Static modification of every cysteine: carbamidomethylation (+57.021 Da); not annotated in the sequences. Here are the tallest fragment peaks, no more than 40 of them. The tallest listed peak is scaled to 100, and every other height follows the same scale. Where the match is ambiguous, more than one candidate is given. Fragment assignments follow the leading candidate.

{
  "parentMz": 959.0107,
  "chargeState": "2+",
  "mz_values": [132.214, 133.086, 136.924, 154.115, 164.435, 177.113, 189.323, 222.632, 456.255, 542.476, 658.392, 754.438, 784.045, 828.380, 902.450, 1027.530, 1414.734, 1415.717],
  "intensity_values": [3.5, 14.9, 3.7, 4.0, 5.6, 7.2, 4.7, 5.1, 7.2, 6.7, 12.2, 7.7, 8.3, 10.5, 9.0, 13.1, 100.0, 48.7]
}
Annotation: none made
Proposed peptides: not identified
Precursor neutral mass: 1916.007 Da

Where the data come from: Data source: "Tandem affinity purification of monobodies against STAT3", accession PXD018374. Organism of origin: Homo sapiens. TAP elution with HCl, SDS-PAGE, 4 gel slices per lane, in-gel trypsin digestion, StageTip desalting, Dionex nanoUPLC C18 coupled to Q Exactive, data-dependent HCD acquisition. For these measurements the instrument was Q Exactive.